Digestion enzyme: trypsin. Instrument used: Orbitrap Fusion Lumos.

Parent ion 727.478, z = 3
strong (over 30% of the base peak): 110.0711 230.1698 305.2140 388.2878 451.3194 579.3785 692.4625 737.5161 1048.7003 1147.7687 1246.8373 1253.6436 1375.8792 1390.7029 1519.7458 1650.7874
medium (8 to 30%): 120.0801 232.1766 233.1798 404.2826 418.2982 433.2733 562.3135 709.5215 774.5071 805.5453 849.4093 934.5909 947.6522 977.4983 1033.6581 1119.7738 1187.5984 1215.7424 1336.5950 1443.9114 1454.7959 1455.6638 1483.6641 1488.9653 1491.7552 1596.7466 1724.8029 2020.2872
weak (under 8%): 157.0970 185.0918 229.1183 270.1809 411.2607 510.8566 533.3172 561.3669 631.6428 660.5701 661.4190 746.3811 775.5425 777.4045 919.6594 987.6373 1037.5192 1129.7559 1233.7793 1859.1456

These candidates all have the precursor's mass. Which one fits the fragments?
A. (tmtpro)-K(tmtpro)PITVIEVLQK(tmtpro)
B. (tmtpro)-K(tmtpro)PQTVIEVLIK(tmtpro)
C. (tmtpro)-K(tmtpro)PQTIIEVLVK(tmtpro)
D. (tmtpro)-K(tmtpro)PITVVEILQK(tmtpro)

(D)

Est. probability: 99%
Assigned peaks:
229.12 → internal VE
305.21 → intact tag
411.26 → internal PITV
451.32 → y1
561.37 → y2-H2O
579.38 → y2
692.46 → y3
709.52 → a1
737.52 → b1
805.55 → y4
919.66 → a3
934.59 → y5
947.65 → b3
1033.66 → y6
1048.70 → b4
1119.77 → a5
1129.76 → b5-H2O
1147.77 → b5
1233.78 → y8
1246.84 → b6
1375.88 → b7
1443.91 → y10
1488.97 → b8